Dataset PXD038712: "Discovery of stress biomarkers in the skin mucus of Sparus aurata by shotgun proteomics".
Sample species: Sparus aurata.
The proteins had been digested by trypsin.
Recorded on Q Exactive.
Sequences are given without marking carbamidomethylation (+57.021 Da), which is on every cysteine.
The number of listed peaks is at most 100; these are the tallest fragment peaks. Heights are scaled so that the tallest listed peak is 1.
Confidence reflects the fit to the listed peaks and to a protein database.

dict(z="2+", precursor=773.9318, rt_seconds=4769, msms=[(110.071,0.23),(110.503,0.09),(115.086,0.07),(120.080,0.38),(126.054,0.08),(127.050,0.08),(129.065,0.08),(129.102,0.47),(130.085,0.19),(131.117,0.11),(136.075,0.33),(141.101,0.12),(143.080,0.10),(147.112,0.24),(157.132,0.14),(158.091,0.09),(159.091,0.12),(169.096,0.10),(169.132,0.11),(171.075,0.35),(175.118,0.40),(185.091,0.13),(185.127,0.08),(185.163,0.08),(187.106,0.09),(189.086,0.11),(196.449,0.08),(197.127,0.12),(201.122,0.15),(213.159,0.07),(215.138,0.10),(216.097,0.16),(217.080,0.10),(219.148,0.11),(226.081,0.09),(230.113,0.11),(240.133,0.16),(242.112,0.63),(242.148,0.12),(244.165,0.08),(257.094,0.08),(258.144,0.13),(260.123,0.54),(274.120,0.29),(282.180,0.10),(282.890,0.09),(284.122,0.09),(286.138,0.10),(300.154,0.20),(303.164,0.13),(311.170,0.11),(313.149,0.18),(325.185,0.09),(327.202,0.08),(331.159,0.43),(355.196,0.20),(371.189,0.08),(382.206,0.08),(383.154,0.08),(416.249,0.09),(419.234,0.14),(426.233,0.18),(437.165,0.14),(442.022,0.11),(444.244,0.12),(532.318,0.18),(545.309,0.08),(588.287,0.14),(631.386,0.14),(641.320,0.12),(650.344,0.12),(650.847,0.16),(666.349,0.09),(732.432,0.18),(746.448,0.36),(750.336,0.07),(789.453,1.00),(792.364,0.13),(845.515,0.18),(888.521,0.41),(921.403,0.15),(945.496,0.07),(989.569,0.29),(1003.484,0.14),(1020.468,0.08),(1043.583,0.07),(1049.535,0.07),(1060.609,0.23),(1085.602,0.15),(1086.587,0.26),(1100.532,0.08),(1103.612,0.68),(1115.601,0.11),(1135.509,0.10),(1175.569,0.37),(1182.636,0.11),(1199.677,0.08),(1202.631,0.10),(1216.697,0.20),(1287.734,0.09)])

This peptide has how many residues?
The peptide has 15 residues.

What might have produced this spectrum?
TSAALNTVGTVISR[+0.9840]R (fairly confident, 90%)

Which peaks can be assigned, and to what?
* 175.118 = y1
* 419.234 = y3
* 532.318 = y4
* 631.386 = y5
* 732.432 = y6
* 789.453 = y7
* 888.521 = y8
* 989.569 = y9
* 1103.612 = y10
* 1216.697 = y11
* 1287.734 = y12
* 189.086 = b2
* 260.123 = b3
* 331.159 = b4
* 444.244 = b5
* 158.091 = y1-NH3
* 1085.602 = y10-H2O
* 1086.587 = y10-NH3
* 1199.677 = y11-NH3
* 171.075 = b2-H2O
* 242.112 = b3-H2O
* 313.149 = b4-H2O
* 426.233 = b5-H2O
* 641.320 = b7-H2O
* 303.164 = a4
* 416.249 = a5
* 115.086 = AA-CO internal
* 143.080 = AA internal
* 157.132 = AL-CO internal
* 185.127 = AL internal
* 185.163 = VI-CO internal
* 201.122 = TV internal
* 213.159 = VI internal
* 216.097 = NT internal
* 230.113 = SAA internal
* 240.133 = TVG-H2O internal
* 258.144 = TVG internal